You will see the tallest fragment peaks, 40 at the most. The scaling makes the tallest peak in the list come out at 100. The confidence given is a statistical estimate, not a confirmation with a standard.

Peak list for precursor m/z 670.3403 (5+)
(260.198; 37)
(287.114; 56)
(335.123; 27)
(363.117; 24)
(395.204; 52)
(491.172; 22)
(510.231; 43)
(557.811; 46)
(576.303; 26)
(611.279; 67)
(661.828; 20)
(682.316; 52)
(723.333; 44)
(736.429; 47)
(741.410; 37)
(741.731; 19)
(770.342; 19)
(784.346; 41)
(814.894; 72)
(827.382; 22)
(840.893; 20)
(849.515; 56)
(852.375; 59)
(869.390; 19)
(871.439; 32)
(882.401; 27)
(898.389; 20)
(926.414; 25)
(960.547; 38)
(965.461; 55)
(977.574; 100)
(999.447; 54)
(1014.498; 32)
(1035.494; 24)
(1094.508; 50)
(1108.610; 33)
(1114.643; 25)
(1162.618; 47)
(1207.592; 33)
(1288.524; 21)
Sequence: IVKPN(deam)GEKPDEFESGISQALLELEM(ox)NSDLK
Conf.: 70%
Measured neutral mass: 3346.665 Da
Ion assignments:
| m/z | ion |
|---|---|
| 260.198 | y2 |
| 576.303 | y5 |
| 723.333 | y6 |
| 814.894 | b15++ |
| 852.375 | y7 |
| 871.439 | b16++ |
| 965.461 | y8 |
| 1014.498 | b19++ |
| 1094.508 | y9 |
| 1207.592 | y10 |

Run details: Organism of origin: Homo sapiens. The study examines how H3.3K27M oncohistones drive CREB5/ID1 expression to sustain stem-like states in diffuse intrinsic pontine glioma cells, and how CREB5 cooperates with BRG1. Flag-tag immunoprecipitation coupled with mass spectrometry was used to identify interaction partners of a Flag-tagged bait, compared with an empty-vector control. Sample conditions: material: anti-Flag immunoprecipitate from whole-cell lysate; extract: Flag affinity pull-down, SDS-PAGE gel bands. The digestion used trypsin. Acquired on Q Exactive HF with HCD.